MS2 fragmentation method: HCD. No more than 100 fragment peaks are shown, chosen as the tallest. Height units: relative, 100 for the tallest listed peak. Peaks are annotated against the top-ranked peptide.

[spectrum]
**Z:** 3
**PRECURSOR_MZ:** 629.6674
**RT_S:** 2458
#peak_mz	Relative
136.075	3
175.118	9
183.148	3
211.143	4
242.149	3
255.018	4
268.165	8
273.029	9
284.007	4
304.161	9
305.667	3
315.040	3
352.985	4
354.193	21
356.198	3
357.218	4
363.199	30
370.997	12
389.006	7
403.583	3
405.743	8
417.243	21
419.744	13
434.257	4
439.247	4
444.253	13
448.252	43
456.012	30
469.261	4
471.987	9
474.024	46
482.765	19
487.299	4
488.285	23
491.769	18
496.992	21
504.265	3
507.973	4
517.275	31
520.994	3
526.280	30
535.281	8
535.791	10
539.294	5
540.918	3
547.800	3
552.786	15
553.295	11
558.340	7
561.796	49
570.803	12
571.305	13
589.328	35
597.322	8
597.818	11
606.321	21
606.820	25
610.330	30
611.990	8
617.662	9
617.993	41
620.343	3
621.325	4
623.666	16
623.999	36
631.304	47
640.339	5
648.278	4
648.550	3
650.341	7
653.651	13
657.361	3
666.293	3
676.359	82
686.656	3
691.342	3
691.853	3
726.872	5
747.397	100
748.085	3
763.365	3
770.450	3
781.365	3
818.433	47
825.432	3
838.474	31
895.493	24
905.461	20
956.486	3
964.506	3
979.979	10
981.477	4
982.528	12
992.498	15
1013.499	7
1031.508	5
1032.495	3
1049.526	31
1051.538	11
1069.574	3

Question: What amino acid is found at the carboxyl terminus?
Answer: That is arginine (R).

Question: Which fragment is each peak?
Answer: 175.118 [y1 +R], 304.161 [y2 +E], 417.243 [y3 +L], 488.285 [y4 +A], 589.328 [y5 +T], 676.359 [y6 +S], 747.397 [y7 +A], 818.433 [y8 +A], 905.461 [y9 +S], 992.498 [y10 +S], 1049.526 [y11 +G], 357.218 [b3 +RSL], 444.253 [b4 +S], 363.199 [b7²⁺ +PSP], 838.474 [b8 +L], 419.744 [b8²⁺], 895.493 [b9 +G], 448.252 [b9²⁺], 982.528 [b10 +S], 491.769 [b10²⁺], 535.281 [b11²⁺ +S], 570.803 [b12²⁺ +A], 606.321 [b13²⁺ +A], 1031.508 [y11-H2O], 1032.495 [y11-NH3], 621.325 [y13-H2O²⁺], 610.330 [b6-H2O], 305.667 [b6-H2O²⁺], 354.193 [b7-H2O²⁺], 439.247 [b9-H2O²⁺], 964.506 [b10-H2O], 482.765 [b10-H2O²⁺], 1051.538 [b11-H2O], 526.280 [b11-H2O²⁺], 561.796 [b12-H2O²⁺], 597.322 [b13-H2O²⁺], 691.853 [b15-NH3²⁺], 726.872 [b16-H2O²⁺], 623.666 [precursor-H2O³⁺], 623.999 [precursor-NH3³⁺], 183.148 [internal PL-CO], 211.143 [internal PL], 268.165 [internal PLG], 571.305 [b12²⁺ iso1], 597.818 [b13-H2O²⁺ iso1], 606.820 [b13²⁺ iso1]

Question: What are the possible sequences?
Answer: RSLSPSPLGSSAASTALER (prob. 99%)

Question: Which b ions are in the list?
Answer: b3, b4, b7, b8, b9, b10, b11, b12 and b13.

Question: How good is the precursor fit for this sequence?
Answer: The calculated m/z is 629.6692, so the error is -2.8 ppm.